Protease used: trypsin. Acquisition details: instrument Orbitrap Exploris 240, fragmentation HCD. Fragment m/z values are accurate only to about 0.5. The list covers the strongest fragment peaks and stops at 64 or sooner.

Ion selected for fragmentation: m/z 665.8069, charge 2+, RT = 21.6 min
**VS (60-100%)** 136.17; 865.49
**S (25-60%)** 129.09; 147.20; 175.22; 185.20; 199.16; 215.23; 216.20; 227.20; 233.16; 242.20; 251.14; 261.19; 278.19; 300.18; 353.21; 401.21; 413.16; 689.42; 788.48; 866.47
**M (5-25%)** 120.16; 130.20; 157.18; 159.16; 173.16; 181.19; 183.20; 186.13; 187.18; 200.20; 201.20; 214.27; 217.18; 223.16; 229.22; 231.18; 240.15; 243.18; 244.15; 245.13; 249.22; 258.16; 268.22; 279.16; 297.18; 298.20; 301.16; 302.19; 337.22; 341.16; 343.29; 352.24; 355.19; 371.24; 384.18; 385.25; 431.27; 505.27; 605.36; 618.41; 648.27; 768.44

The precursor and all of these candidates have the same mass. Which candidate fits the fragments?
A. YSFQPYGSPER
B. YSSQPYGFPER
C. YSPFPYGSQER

B, YSSQPYGFPER. The matched b and y ions number 3 for A, 6 for B and 2 for C.

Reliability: 0.99
Assigned peaks: 120.16 (immonium F), 157.18 (y1-H2O), 175.22 (y1), 223.16 (a2), 233.16 (b2-H2O), 251.14 (b2), 384.18 (y3-NH3), 401.21 (y3), 605.36 (y5), 768.44 (y6), 865.49 (y7), 866.47 (y7 M+1)